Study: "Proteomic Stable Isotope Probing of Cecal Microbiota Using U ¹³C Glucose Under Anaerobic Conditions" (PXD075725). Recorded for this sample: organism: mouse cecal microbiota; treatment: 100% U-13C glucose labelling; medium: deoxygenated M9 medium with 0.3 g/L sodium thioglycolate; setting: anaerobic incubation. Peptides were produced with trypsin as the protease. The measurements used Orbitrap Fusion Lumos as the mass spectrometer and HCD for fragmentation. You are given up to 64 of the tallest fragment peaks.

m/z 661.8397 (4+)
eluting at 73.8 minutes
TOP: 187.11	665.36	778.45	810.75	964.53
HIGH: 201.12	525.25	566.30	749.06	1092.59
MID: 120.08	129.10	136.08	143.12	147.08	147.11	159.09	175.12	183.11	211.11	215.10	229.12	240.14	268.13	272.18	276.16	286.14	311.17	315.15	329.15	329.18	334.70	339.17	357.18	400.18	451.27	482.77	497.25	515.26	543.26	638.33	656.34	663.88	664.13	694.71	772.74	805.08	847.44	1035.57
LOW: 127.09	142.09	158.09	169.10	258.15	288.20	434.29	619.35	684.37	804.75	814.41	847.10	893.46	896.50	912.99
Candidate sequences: {"DVNAYTRPEDFVVEIIDRHVEK": "good, 90%"}
Monoisotopic mass: 2643.3293 Da | Precursor mass error: +0.2 ppm | Neutral mass: 2643.330 Da
Peak assignments:
- 120.08: Imm-F
- 129.10: y1-H2O
- 136.08: Imm-Y
- 147.11: y1
- 187.11: a2
- 215.10: b2
- 258.15: y2-H2O
- 276.16: y2
- 329.15: b3
- 334.70: y5 2+
- 400.18: b4
- 619.35: y10 2+
- 694.71: y17 3+
- 749.06: y18 3+
- 772.74: y19 3+
- 810.75: y20 3+
- 896.50: y7
- 912.99: y15 2+
Likely also present: EVGAWIVDYIR, 2+, precursor 660.85. Ions: y1 175.12, b2 229.12, b3 286.14, y2 288.20, b4 357.18, y3 451.27, b5 543.26, y4 566.30, b6 656.34, y5 665.36, y6 778.45, y7 964.53, y8 1035.57, y9 1092.59